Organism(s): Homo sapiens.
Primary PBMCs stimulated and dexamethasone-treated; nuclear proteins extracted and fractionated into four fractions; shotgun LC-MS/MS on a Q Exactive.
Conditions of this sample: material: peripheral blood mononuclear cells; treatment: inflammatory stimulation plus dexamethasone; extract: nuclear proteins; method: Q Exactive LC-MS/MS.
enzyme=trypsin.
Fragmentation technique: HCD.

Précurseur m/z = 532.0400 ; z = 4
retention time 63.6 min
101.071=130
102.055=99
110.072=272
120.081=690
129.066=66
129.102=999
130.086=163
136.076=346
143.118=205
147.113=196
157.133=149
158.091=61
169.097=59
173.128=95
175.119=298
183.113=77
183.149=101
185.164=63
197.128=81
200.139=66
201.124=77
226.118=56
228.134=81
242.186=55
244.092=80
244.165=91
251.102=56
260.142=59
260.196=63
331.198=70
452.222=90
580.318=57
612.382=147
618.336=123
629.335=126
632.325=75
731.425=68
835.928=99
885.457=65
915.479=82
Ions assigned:
| m/z | ion |
|---|---|
| 101.071 | immonium Q |
| 102.055 | immonium E |
| 136.076 | immonium Y |
| 158.091 | y1-NH3+ |
| 175.119 | y1+ |
| 452.222 | y3+ |
| 580.318 | y4+ |
| 835.928 | y13++ |
| 885.457 | y14++ |
Hits: {"KVQVSYVIRDEVEKYNR": "fairly high, 90%"}
Explained intensity: 21%
Bond coverage: 5 of 16
Organism: Homo sapiens
Measured neutral mass: 2124.131 Da